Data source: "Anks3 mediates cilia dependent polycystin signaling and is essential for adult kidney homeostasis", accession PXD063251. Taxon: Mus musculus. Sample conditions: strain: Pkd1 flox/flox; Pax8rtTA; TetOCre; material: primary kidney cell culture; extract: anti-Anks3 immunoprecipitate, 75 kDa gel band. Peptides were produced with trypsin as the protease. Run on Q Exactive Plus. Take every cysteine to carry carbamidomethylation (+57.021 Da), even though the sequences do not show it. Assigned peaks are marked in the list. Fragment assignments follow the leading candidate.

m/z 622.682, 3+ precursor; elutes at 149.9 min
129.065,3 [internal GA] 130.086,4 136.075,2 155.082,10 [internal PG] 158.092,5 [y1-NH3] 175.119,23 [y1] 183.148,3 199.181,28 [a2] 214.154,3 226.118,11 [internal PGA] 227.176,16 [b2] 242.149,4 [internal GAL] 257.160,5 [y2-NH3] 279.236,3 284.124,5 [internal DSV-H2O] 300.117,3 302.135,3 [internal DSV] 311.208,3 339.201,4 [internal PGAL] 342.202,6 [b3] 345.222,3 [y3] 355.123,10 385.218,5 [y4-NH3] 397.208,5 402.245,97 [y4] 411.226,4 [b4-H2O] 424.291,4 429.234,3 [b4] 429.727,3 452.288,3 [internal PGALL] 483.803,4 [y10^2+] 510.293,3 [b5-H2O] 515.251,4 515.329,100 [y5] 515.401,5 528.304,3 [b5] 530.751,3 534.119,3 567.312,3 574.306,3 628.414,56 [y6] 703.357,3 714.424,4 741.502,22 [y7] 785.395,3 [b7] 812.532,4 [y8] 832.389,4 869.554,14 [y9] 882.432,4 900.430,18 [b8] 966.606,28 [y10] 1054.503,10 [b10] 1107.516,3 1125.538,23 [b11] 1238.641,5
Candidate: LLDSVEQDPGALLLGAVR [99%]
Modifications: none; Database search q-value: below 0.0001; Order not fixed by the main ion series: E6-Q7, A16-V17